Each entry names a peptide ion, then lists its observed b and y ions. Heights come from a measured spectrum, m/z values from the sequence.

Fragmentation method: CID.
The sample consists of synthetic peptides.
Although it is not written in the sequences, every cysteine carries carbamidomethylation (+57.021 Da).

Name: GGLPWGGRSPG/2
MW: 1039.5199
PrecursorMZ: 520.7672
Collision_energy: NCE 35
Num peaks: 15
173.092 20 y(2)+
260.124 10 y(3)+
407.204 999 y(8)++
434.725 10 b(9)++
463.746 60 y(9)++
473.247 30 y(5)+
483.251 50 b(10)++
492.257 30 y(10)++
511.266 130 b(5)+
530.268 60 y(6)+
568.288 30 b(6)+
716.347 30 y(7)+
781.410 30 b(8)+
813.400 70 y(8)+
868.442 40 b(9)+

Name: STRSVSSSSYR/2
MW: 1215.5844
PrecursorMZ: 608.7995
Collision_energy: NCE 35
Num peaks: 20
175.119 50 y(1)+
189.087 30 b(2)+
300.143 10 y(5)++
338.182 70 y(2)+
345.188 150 b(3)+
425.214 50 y(3)+
432.220 60 b(4)+
512.246 120 y(4)+
514.760 110 y(9)++
531.289 90 b(5)+
565.283 50 y(10)++
599.278 999 y(5)+
618.321 50 b(6)+
686.310 529 y(6)+
705.353 70 b(7)+
785.379 230 y(7)+
792.385 120 b(8)+
872.411 649 y(8)+
879.417 220 b(9)+
1042.480 260 b(10)+

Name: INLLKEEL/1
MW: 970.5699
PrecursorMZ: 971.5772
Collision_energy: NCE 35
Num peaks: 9
341.218 340 b(3)+
454.302 230 b(4)+
518.282 350 y(4)+
582.397 100 b(5)+
631.366 150 y(5)+
711.440 729 b(6)+
744.450 170 y(6)+
840.483 999 b(7)+
858.493 80 y(7)+

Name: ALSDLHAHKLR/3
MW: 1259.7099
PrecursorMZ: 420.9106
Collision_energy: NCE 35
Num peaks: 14
185.128 259 b(2)+
272.160 19 b(3)+
277.182 37 y(4)++
288.203 19 y(2)+
312.701 55 y(5)++
381.230 92 y(6)++
387.187 37 b(4)+
437.772 314 y(7)++
495.286 314 y(8)++
538.802 999 y(9)++
543.806 37 b(10)++
553.357 37 y(4)+
595.344 130 y(10)++
624.394 19 y(5)+

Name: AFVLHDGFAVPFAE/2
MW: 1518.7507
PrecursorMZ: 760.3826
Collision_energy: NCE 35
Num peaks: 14
366.166 10 y(3)+
463.219 849 y(4)+
562.287 50 y(5)+
577.803 10 b(11)++
601.796 20 y(11)++
633.324 20 y(6)+
651.338 30 b(12)++
683.351 20 b(6)+
686.856 80 b(13)++
724.864 10 y(13)++
887.441 30 b(8)+
958.478 50 b(9)+
1057.547 999 b(10)+
1301.652 20 y(12)+

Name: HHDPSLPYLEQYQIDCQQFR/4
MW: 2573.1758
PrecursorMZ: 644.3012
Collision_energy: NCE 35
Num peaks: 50
225.627 10 y(3)++
262.129 10 b(7)+++
275.125 20 b(2)+
289.656 20 y(4)++
322.187 190 y(2)+
344.164 190 b(6)++
369.671 70 y(5)++
390.152 20 b(3)+
392.690 120 b(7)++
397.193 90 b(10)+++
427.185 230 y(6)++
439.879 20 b(11)+++
450.246 130 y(3)+
474.222 170 b(8)++
483.727 240 y(7)++
487.205 20 b(4)+
494.233 140 b(12)+++
530.764 410 b(9)++
536.920 240 b(13)+++
547.756 80 y(8)++
574.237 200 b(5)+
578.305 180 y(4)+
595.285 280 b(10)++
612.957 180 b(15)+++
629.288 120 y(9)++
659.315 450 b(11)++
666.300 20 b(16)+++
687.321 759 b(6)+
693.317 60 y(10)++
708.986 30 b(17)+++
738.335 230 y(5)+
740.846 220 b(12)++
751.672 250 b(18)+++
757.838 110 y(11)++
784.374 30 b(7)+
800.695 180 b(19)+++
804.876 999 b(13)++
814.380 70 y(12)++
853.362 689 y(6)+
861.418 340 b(14)++
895.912 60 y(13)++
918.931 140 b(15)++
944.438 589 y(14)++
947.437 30 b(8)+
966.446 290 y(7)+
998.947 30 b(16)++
1062.976 50 b(17)++
1094.505 50 y(8)+
1127.005 50 b(18)++
1150.536 30 y(18)++

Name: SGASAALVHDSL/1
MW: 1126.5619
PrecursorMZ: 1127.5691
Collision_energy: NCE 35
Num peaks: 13
445.204 30 b(6)+
471.220 539 y(4)+
558.288 150 b(7)+
570.288 280 y(5)+
657.357 280 b(8)+
683.372 170 y(6)+
754.409 160 y(7)+
794.416 649 b(9)+
825.446 90 y(8)+
909.442 999 b(10)+
912.479 130 y(9)+
983.516 60 y(10)+
996.474 679 b(11)+

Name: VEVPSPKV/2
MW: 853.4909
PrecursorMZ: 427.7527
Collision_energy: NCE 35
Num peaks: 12
229.118 709 b(2)+
313.697 80 y(6)++
328.187 490 b(3)+
343.234 30 y(3)+
369.213 130 b(7)++
378.219 40 y(7)++
512.271 10 b(5)+
527.319 999 y(5)+
609.324 10 b(6)+
626.387 589 y(6)+
737.419 50 b(7)+
755.430 30 y(7)+

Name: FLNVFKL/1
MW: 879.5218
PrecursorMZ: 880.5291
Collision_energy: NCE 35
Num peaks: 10
260.197 40 y(2)+
261.160 80 b(2)+
375.203 490 b(3)+
407.265 220 y(3)+
474.271 629 b(4)+
506.334 90 y(4)+
620.377 180 y(5)+
621.340 999 b(5)+
733.461 20 y(6)+
749.434 140 b(6)+

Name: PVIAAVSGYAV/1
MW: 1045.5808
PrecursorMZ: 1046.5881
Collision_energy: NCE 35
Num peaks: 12
310.213 10 b(3)+
381.250 30 b(4)+
452.287 110 b(5)+
551.355 210 b(6)+
595.309 20 y(6)+
638.387 120 b(7)+
666.346 20 y(7)+
695.409 200 b(8)+
737.383 30 y(8)+
850.467 20 y(9)+
858.472 909 b(9)+
929.509 999 b(10)+

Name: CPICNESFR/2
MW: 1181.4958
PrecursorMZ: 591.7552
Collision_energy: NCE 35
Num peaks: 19
175.119 63 y(1)+
258.091 116 b(2)+
322.187 84 y(2)+
326.656 53 y(5)++
371.175 515 b(3)+
406.671 84 y(6)++
409.219 263 y(3)+
463.213 431 y(7)++
511.740 358 y(8)++
531.205 137 b(4)+
538.262 315 y(4)+
645.248 21 b(5)+
652.305 463 y(5)+
774.291 74 b(6)+
812.336 999 y(6)+
861.323 32 b(7)+
925.420 358 y(7)+
1008.391 53 b(8)+
1022.472 63 y(8)+

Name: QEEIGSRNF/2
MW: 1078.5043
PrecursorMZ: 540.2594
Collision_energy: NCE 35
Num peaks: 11
258.108 67 b(2)+
280.129 67 y(2)+
387.151 100 b(3)+
436.230 133 y(3)+
457.720 166 b(8)++
500.235 166 b(4)+
523.262 333 y(4)+
580.284 999 y(5)+
693.368 200 y(6)+
800.390 33 b(7)+
822.410 100 y(7)+

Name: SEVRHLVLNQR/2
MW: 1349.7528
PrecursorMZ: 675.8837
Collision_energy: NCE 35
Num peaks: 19
303.178 40 y(2)+
417.220 10 y(3)+
440.262 20 y(7)++
472.251 50 b(4)+
518.312 20 y(8)++
524.799 20 b(9)++
530.305 50 y(4)+
567.846 999 y(9)++
588.828 10 b(10)++
609.310 20 b(5)+
629.373 60 y(5)+
632.368 10 y(10)++
722.394 30 b(6)+
742.457 60 y(6)+
821.463 60 b(7)+
879.516 150 y(7)+
934.547 40 b(8)+
1048.590 30 b(9)+
1176.648 30 b(10)+